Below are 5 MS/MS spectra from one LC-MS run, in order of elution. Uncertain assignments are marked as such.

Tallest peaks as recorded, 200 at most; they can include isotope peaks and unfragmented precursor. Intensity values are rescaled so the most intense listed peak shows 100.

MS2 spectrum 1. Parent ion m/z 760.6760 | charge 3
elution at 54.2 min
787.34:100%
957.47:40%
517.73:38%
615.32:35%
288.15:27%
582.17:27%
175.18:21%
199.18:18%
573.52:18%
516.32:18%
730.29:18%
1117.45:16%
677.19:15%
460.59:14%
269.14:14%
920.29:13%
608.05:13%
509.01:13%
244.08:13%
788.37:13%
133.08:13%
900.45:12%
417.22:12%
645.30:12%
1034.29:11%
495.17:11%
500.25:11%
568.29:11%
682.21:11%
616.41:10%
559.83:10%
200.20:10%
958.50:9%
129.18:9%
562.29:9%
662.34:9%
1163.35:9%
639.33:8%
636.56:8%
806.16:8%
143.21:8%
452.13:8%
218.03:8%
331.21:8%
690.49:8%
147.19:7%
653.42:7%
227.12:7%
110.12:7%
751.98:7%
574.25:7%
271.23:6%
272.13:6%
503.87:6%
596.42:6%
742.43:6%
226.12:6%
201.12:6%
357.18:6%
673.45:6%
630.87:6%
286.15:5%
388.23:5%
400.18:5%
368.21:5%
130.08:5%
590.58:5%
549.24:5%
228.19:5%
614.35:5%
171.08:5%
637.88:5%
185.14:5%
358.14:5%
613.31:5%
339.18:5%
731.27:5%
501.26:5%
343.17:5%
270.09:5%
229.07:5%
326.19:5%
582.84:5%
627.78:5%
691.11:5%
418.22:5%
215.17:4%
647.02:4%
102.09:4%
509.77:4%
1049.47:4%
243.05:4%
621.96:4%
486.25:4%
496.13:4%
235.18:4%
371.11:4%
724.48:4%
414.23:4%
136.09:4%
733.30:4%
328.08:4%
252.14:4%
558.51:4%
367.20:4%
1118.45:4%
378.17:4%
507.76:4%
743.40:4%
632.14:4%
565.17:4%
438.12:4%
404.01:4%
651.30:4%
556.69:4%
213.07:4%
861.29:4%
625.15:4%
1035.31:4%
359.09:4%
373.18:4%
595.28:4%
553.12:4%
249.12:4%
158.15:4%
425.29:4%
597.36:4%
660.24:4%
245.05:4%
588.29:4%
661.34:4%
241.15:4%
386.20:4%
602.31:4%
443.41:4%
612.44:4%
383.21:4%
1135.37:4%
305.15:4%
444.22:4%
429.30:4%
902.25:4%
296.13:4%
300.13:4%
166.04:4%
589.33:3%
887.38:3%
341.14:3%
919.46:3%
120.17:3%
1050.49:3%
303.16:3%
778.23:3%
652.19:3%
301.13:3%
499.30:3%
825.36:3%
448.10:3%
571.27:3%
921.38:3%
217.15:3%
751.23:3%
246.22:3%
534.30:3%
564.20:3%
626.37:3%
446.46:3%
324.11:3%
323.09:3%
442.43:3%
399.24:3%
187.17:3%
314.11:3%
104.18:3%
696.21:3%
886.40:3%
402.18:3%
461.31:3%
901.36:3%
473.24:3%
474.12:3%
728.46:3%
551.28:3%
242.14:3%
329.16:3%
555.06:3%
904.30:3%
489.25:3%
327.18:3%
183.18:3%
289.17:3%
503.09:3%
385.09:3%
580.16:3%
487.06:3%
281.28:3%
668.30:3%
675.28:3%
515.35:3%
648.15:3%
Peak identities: 175.18 (y1 +R); 288.15 (y2 +I); 417.22 (y3 +E); 516.32 (y4 +V); 615.32 (y5 +V); 730.29 (y6 +D); 787.34 (y7 +G); 900.45 (y8 +I); 957.47 (y9 +G); 1117.45 (y10 +C(cam)); 269.14 (b2 +MH); 368.21 (b3 +V); 562.29 (b4 +H(cam)); 677.19 (b5 +D); 806.16 (b6 +E); 920.29 (b7 +N); 460.59 (b7++); 1034.29 (b8 +N); 1163.35 (b9 +E); 582.17 (b9++); 662.34 (b10++ +C(cam)); 517.73 (b8++ or b13+++); 682.21 (b11-NH3++ or b11-H2O++); 418.22 (y3 13C); 616.41 (y5 13C); 731.27 (y6 13C); 788.37 (y7 13C); 901.36 (y8 13C); 921.38 (b7 13C); 958.50 (y9 13C); 1035.31 (b8 13C); 1118.45 (y10 13C)
Proposed peptides: {"MHVH(cam)DENNEC(cam)GIGDVVEIR": "65%", "MH(cam)VHDENNEC(cam)GIGDVVEIR": "5%"}

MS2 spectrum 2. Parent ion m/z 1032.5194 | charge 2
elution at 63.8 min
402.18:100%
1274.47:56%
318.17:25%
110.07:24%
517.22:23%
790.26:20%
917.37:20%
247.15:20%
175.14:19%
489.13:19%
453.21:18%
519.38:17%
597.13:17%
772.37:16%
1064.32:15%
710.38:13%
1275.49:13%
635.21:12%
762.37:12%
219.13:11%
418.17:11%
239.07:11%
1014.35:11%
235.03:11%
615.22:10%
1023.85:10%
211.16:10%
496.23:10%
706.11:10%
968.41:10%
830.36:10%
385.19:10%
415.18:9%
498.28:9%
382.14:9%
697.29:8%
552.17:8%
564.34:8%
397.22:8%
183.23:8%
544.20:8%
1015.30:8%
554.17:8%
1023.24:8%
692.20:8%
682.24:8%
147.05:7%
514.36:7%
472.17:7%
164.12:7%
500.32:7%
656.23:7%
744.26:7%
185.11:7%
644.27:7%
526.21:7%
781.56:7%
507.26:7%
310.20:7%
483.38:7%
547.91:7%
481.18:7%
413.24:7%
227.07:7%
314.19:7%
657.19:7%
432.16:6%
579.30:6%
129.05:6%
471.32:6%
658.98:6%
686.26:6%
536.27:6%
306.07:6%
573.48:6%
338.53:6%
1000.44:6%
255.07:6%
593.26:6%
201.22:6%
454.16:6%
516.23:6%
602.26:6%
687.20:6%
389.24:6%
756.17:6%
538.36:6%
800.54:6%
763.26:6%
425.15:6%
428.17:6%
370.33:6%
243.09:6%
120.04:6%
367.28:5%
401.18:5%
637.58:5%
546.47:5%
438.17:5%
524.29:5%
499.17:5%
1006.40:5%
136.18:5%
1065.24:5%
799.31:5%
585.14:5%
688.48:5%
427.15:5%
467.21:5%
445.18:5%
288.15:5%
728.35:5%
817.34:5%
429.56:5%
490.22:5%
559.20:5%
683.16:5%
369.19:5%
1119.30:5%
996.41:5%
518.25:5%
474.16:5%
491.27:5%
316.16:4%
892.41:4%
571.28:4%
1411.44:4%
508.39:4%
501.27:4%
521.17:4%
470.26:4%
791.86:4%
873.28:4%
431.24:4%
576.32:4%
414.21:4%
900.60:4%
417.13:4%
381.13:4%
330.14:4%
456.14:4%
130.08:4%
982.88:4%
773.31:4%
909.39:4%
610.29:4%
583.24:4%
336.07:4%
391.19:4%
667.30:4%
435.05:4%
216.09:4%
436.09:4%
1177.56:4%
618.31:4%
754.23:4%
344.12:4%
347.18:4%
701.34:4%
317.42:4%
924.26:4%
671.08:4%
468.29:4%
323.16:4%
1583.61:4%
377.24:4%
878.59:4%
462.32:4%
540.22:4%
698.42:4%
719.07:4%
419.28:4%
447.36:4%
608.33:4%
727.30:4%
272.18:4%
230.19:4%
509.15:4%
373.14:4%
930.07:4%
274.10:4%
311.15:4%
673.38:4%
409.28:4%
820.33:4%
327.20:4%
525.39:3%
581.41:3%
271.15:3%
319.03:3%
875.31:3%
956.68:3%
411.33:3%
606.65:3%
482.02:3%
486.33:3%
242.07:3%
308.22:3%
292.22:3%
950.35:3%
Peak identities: 175.14 (y1 +R); 288.15 (y2 +L); 402.18 (y3 +N); 517.22 (y4 +N(deam)); 830.36 (y8); 917.37 (y9 +S); 1064.32 (y10 +F); 1177.56 (y11 +I); 1274.47 (y12 +P); 247.15 (b2 +VF); 318.17 (b3 +A); 481.18 (b4 +Y); 552.17 (b5 +A); 790.26 (b7 +TH); 1000.44 (b9 +PI); 385.19 (y3-NH3); 697.29 (y13-H2O++); 635.21 (b6-H2O); 772.37 (b7-H2O); 219.13 (a2); 453.21 (a4); 762.37 (a7); 110.07 (H immonium); 120.04 (F immonium); 518.25 (y4 13C); 1065.24 (y10 13C); 1275.49 (y12 13C)
Proposed peptides: {"VFAYATHPIFSGNAAN(deam)NLR": "95%"}
Calculated mass: 2063.0225 Da
Share of listed intensity explained: 33%
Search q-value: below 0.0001

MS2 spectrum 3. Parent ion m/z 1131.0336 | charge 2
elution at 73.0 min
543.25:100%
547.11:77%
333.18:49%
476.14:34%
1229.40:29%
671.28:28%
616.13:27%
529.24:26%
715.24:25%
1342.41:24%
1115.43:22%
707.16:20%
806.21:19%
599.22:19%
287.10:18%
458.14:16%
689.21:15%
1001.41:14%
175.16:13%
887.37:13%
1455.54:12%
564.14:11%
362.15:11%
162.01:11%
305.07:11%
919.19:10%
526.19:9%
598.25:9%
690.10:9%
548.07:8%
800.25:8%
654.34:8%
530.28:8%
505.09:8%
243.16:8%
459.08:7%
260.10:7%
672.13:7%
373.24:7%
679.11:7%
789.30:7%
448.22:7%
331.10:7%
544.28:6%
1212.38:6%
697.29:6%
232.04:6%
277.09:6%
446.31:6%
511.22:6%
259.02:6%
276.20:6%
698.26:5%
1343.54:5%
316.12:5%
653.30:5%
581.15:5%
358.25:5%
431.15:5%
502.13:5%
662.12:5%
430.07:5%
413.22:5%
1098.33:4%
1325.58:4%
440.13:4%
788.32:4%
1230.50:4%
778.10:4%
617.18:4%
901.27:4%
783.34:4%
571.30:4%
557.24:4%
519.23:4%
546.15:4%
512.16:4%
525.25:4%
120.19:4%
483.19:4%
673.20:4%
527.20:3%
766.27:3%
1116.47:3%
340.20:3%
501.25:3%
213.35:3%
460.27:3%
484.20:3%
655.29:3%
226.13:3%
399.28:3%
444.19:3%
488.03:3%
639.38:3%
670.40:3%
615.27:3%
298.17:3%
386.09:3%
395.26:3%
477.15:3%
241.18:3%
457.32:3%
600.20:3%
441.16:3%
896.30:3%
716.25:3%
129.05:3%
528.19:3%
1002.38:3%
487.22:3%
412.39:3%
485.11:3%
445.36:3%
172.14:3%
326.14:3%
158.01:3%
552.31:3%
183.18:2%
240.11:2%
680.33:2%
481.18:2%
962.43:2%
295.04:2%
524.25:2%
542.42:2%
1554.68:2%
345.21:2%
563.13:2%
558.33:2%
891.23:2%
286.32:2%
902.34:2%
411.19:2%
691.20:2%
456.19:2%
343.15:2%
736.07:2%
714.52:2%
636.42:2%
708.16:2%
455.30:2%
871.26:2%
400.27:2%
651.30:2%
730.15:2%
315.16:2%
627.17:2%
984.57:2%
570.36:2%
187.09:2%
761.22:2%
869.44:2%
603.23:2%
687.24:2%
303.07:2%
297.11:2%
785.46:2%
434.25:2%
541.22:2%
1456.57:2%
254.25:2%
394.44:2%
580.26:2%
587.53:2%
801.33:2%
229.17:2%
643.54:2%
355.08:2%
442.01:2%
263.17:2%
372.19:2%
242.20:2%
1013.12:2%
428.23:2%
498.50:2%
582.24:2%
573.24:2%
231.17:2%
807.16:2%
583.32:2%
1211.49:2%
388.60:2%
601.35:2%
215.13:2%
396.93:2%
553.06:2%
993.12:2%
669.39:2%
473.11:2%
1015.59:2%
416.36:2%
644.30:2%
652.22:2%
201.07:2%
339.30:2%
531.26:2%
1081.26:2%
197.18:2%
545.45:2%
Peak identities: 175.16 (y1 +R); 276.20 (y2 +T); 333.18 (y3 +G); 446.31 (y4 +I); 543.25 (y5 +P); 671.28 (y6 +Q); 800.25 (y7 +E); 887.37 (y8 +S); 1001.41 (y9 +N); 1115.43 (y10 +N); 1229.40 (y11 +N); 1455.54 (y13 +IL); 1554.68 (y14 +V); 305.07 (b2 +(ac)-FD); 362.15 (b3 +G); 476.14 (b4 +N); 547.11 (b5 +A); 707.16 (b6 +C(cam)); 806.21 (b7 +V); 919.19 (b8 +I); 158.01 (y1-NH3); 259.02 (y2-NH3); 316.12 (y3-NH3); 525.25 (y5-H2O); 526.19 (y5-NH3); 653.30 (y6-H2O); 654.34 (y6-NH3); 783.34 (y7-NH3); 1325.58 (y12-NH3); 287.10 (b2-H2O); 458.14 (b4-H2O); 529.24 (b5-H2O); 689.21 (b6-H2O); 901.27 (b8-H2O); 162.01 (a1); 277.09 (a2); 519.23 (a5); 477.15 (b4 13C); 527.20 (y5-NH3 13C); 530.28 (b5-H2O 13C); 544.28 (y5 13C); 548.07 (b5 13C); 655.29 (y6-NH3 13C); 672.13 (y6 13C); 708.16 (b6 13C); 801.33 (y7 13C); 807.16 (b7 13C); 1002.38 (y9 13C); 1116.47 (y10 13C); 1230.50 (y11 13C); 1456.57 (y13 13C)
Proposed peptides: {"(ac)-FDGNAC(cam)VILNNNSEQPIGTR": "35%"}

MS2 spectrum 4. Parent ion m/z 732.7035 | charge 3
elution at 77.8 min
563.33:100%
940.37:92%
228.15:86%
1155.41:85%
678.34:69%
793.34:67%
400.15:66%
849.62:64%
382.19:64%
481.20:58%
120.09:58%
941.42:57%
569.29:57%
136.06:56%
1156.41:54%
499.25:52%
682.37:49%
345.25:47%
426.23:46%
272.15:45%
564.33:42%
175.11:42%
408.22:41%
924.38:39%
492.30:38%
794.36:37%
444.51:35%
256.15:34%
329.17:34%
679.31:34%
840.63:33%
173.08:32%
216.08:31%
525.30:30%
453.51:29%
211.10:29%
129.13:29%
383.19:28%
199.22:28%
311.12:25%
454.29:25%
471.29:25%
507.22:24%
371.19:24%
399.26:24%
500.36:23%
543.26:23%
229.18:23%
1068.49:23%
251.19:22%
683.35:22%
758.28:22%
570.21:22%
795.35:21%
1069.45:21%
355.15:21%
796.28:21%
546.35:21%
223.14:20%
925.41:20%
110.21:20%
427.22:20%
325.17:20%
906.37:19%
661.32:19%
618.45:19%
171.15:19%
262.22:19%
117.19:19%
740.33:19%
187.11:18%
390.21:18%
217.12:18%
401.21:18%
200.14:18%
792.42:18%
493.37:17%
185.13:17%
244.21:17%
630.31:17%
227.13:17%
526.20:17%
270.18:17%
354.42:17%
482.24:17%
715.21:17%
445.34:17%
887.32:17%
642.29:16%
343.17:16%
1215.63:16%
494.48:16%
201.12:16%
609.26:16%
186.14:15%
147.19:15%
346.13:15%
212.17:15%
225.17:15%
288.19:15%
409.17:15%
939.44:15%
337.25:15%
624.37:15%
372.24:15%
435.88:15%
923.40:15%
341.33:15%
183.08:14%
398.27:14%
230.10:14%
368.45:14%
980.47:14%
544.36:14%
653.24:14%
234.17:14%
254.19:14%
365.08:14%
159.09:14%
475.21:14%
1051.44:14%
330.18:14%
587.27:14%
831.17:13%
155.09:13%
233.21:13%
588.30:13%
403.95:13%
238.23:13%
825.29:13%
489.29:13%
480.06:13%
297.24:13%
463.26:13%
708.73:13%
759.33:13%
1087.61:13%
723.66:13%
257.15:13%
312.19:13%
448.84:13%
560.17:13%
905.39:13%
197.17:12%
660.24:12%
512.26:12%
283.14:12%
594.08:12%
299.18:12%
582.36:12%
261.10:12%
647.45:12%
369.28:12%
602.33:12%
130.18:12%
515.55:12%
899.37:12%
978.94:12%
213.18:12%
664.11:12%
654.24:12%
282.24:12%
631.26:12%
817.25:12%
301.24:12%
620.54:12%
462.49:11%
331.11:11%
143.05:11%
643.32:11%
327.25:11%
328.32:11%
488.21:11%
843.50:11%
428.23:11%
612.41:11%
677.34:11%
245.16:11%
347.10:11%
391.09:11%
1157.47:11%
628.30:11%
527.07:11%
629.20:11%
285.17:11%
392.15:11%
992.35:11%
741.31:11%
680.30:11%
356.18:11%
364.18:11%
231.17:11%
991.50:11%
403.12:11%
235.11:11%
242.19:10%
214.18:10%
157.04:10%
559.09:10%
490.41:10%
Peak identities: 175.11 (y1 +R); 288.19 (y2 +I); 345.25 (y3 +G); 173.08 (y3++); 492.30 (y4 +F); 563.33 (y5 +A); 678.34 (y6 +N(deam)); 793.34 (y7 +D); 940.37 (y8 +F); 1068.49 (y9 +Q); 1155.41 (y10 +S); 849.62 (y16++); 228.15 (b2 +VQ); 329.17 (b3 +T); 400.15 (b4 +A); 499.25 (b5 +V); 270.18 (y2-H2O); 211.10 (b2-NH3); 311.12 (b3-H2O); 382.19 (b4-H2O); 120.09 (F immonium); 401.21 (b4 13C); 500.36 (b5 13C); 564.33 (y5 13C); 679.31 (y6 13C); 794.36 (y7 13C); 941.42 (y8 13C); 1156.41 (y10 13C)
Proposed peptides: {"VQTAVPGTSTVSQFDN(deam)AFGIR": "95%"}
Calculated mass: 2195.0859 Da
Share of listed intensity explained: 32%
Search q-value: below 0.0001
Source protein: Uncharacterized protein (SPN3US_0022, G5DEB5)
Residues: 34-54

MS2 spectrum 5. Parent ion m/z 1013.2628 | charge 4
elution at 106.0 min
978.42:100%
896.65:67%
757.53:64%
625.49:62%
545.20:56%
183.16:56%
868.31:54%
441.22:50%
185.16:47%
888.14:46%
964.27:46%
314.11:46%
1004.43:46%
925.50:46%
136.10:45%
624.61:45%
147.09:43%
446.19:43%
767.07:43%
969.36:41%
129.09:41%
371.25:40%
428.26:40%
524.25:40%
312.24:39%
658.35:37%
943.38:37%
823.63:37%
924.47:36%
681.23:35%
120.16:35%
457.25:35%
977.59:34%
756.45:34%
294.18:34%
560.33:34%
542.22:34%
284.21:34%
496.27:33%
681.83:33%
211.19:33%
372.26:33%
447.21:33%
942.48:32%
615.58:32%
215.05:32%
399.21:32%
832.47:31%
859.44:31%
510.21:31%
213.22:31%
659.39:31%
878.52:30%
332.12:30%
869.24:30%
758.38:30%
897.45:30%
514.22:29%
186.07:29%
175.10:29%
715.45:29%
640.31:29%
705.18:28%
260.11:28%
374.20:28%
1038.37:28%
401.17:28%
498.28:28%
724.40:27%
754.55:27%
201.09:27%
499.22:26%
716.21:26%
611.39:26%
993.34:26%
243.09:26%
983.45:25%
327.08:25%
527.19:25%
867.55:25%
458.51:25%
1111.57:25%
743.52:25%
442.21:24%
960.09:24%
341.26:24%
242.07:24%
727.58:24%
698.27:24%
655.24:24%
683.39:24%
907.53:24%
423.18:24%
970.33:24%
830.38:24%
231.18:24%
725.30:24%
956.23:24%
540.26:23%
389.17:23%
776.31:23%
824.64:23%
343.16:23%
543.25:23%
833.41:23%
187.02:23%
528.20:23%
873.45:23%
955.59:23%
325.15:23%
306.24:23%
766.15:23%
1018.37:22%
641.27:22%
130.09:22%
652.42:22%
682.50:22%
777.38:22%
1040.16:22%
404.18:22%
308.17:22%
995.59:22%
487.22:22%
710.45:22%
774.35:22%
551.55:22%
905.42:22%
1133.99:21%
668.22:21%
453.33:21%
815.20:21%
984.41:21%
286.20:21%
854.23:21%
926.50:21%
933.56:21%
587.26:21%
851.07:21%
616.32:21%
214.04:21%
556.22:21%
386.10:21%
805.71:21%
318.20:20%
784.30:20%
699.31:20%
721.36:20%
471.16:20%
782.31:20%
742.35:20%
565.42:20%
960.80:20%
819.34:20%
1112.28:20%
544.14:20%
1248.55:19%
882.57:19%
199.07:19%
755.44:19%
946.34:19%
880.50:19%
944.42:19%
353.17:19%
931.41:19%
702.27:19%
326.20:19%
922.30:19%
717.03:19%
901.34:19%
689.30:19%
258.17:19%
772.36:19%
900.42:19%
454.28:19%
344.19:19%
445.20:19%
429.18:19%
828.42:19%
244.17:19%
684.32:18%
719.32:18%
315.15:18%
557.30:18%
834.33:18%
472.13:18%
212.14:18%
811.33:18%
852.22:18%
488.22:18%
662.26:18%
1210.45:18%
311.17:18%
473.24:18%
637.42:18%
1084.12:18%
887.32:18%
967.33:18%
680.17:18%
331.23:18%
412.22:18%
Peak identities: 147.09 (y1 +K); 260.11 (y2 +I); 331.23 (y3 +A); 446.19 (y4 +D); 545.20 (y5 +V); 658.35 (y6 +L); 757.53 (y7 +V); 868.31 (y8 +Q(-nh3)); 925.50 (y9 +G); 943.38 (y19++); 201.09 (b2 +IS); 905.42 (b8); 1018.37 (b9 +L); 832.47 (b15++); 896.65 (b17++ +AG); 129.09 (y1-H2O); 560.33 (b5 or b10++); 1248.55 (b11 or b23++); 136.10 (Y immonium); 758.38 (y7 13C); 869.24 (y8 13C); 926.50 (y9 13C)
Proposed peptides: {"ISEETHHALTELSTNAGYPITETLSGSGDLGQ(-nh3)VLVDAIK": "35%", "ISEETHHALTELSTN(-nh3)AGYPITETLSGSGDLGQVLVDAIK": "30%"}

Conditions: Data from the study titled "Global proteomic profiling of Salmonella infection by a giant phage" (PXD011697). Organism: Salmonella phage SPN3US. Experimental condition: material: cells; medium: M9CA medium with glucose. Peptides were produced with trypsin as the protease. The instrument in this experiment was Orbitrap Fusion Lumos. Fragment tolerance: 0.5 m/z.